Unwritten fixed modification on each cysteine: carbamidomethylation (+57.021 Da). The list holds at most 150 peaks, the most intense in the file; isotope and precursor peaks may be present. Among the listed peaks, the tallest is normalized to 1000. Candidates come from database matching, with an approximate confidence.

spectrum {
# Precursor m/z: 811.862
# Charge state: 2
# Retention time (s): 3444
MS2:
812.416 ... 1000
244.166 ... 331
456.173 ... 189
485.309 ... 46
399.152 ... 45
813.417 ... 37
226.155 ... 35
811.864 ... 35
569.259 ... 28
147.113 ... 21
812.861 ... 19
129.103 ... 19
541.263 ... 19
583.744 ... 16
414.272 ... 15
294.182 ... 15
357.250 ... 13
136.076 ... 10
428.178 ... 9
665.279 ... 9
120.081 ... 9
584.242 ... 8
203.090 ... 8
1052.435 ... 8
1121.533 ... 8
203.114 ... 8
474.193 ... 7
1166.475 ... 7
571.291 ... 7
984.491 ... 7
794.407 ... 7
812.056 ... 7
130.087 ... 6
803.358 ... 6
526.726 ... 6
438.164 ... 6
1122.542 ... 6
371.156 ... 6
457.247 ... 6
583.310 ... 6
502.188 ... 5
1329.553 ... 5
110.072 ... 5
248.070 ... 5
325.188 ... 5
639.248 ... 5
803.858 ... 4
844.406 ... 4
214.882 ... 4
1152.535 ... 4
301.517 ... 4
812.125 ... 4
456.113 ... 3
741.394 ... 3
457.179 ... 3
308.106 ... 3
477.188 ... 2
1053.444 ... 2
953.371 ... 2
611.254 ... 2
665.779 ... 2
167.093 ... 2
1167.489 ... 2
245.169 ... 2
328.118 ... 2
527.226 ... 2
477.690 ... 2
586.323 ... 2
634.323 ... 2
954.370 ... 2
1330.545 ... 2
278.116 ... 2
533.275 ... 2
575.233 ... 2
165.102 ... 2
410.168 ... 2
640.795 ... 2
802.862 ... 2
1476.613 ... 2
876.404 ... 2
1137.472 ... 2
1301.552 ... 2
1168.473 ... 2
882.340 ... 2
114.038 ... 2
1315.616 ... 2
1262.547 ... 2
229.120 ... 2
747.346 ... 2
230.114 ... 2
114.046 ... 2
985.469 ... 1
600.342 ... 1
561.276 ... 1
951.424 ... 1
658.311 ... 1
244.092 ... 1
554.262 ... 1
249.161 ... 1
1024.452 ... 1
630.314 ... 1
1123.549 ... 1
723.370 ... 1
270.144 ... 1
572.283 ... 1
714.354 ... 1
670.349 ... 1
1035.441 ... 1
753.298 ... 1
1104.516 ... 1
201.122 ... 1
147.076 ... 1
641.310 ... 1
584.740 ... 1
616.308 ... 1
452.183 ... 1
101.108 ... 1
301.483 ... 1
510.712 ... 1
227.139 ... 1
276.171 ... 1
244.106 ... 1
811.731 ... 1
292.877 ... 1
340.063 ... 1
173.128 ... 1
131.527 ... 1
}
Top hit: FCGHHNEAVNYFK, 0.99
Chemical formula: C73H99N21O20S
Calculated mass: 1621.7096 Da
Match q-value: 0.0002
Protein: A-kinase anchoring protein 13 (AKAP13, A0A8V0ZBV8)
Organism: Gallus gallus
Precursor neutral mass: 1621.709 Da
Residues the ladder does not order: F1-C2, G3-H4
Interpreted peaks: y1 +K = 147.113 | y2 +F = 294.182 | y3 +Y = 457.247 | y4 +N = 571.291 | y5 +V = 670.349 | y6 +A = 741.394 | y8 +NE = 984.491 | y9 +H = 1121.533 | y9^2+ = 561.276 | y11 +GH = 1315.616 | y11^2+ = 658.311 | b2 +FC = 308.106 | b4 +GH = 502.188 | b5 +H = 639.248 | b6 +N = 753.298 | b7 +E = 882.340 | b8 +A = 953.371 | b8^2+ = 477.188 | b9 +V = 1052.435 | b9^2+ = 526.726 | b10 +N = 1166.475 | b10^2+ = 583.744 | b11 +Y = 1329.553 | b11^2+ = 665.279 | b12 +F = 1476.613 | y1-H2O = 129.103 | y1-NH3 = 130.087 | y2-H2O = 276.171 | y4-NH3 = 554.262 | y9-NH3 = 1104.516 | b10-NH3^2+ = 575.233 | a4 = 474.193 | a5 = 611.254 | a9 = 1024.452 | a11 = 1301.552 | prec-H2O^2+ = 802.862 | prec-NH3^2+ = 803.358 | prec^2+ = 811.864 | imm. K = 101.108 | imm. H = 110.072 | imm. F = 120.081 | imm. Y = 136.076 | b8^2+ iso1 = 477.690 | b9^2+ iso1 = 527.226 | b10^2+ iso1 = 584.242 | b10^2+ iso2 = 584.740 | b11^2+ iso1 = 665.779 | prec-NH3^2+ iso1 = 803.858 | b8 iso1 = 954.370 | b9 iso1 = 1053.444 | y9 iso1 = 1122.542 | y9 iso2 = 1123.549 | b11 iso1 = 1330.545

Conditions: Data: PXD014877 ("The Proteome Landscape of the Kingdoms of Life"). Enzymatic digestion was performed using trypsin. The instrument in this experiment was Q Exactive; ions were fragmented by HCD.